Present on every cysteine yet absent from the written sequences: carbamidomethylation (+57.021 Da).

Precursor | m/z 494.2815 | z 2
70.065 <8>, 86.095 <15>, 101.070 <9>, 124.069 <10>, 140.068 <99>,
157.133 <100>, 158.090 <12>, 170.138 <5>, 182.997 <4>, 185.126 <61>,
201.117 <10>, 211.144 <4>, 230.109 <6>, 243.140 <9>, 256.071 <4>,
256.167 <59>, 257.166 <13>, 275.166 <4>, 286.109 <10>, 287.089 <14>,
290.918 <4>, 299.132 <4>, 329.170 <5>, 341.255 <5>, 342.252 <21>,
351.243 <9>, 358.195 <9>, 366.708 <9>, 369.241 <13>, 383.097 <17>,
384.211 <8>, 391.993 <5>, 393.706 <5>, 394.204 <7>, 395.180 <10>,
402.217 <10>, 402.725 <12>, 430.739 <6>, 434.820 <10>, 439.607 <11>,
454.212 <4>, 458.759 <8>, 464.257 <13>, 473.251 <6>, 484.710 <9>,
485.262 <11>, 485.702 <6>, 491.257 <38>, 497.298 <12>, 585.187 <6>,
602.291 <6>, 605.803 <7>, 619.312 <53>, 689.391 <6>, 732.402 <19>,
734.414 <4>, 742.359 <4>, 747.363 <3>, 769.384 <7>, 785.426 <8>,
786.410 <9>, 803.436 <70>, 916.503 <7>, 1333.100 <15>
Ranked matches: {"AIALQSTQR": "99%"}
Modified residues: none; Intensity explained: 54%; Bonds covered: 5 of 8; Protein's organism: Haloferax mediterranei; Order not shown by the fragments: S6-R9
Annotation: y4+ at 491.257, y5+ at 619.312, y6+ at 732.402, y6++ at 366.708, y7+ at 803.436, y7++ at 402.217, y8+ at 916.503, y8++ at 458.759, b2+ at 185.126, b3+ at 256.167, y1-NH3+ at 158.090, y4-H2O+ at 473.251, y5-NH3+ at 602.291, y6-NH3++ at 358.195, y7-H2O+ at 785.426, y7-NH3+ at 786.410, y7-NH3++ at 393.706, b4-H2O+ at 351.243, a2+ at 157.133, imm L/I at 86.095, imm Q at 101.070

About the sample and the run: The sample comes from Haloferax mediterranei ATCC 33500. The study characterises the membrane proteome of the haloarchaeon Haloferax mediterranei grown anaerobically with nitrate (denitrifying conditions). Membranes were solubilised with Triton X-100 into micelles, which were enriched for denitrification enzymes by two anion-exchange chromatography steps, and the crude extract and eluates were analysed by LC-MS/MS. Sample conditions: strain: R-4 (ATCC 33500); material: membrane fraction (detergent micelles); genotype: wild type; treatment: anaerobic with 50 mM nitrate (denitrifying); time: 6 days anaerobic incubation; medium: 20% salt water with 0.5% yeast extract; extract: Triton X-100 solubilised membrane proteins; method: reversed-phase peptide LC, positive ESI QTOF, Auto MS/MS. Protease used: trypsin. Fragmentation by CID.